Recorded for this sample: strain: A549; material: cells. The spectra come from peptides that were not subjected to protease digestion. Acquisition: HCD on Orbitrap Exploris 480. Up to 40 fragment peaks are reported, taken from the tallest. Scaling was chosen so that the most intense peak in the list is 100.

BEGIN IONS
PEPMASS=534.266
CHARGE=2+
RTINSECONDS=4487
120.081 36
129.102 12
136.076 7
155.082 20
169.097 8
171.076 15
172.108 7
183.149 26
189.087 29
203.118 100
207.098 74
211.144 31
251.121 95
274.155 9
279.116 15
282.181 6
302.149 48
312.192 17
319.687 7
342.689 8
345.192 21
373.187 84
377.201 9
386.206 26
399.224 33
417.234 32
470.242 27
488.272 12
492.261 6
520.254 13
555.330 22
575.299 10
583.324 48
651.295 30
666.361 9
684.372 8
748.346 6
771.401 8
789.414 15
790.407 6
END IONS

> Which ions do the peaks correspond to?
- y2 +TS, 207.10
- y4 +PL, 417.23
- y5 +A, 488.27
- y8 +PGF, 789.41
- b2 +FM, 279.12
- b6, 651.30
- b7 +P, 748.35
- y2-H2O, 189.09
- y4-H2O, 399.22
- y8-H2O, 771.40
- a2, 251.12
- internal-APL, 282.18
- internal-PGF, 302.15
- internal-PLT, 312.19
- internal-PGFA, 373.19
- internal-PGFAP, 470.24
- internal-PGFAPL, 583.32
- immonium F, 120.08

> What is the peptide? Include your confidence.
FMPGFAPLTS
Reliability: almost certain, 99%
Next best: n/a

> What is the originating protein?
Tubulin beta-4A chain (TUBB4A, P04350, Homo sapiens), residues 266 to 275; number of other genes with the same peptide: 7.

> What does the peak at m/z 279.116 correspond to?
That's b2 at m/z 279.116, in other words the first 2 residues (FM), charge 1+.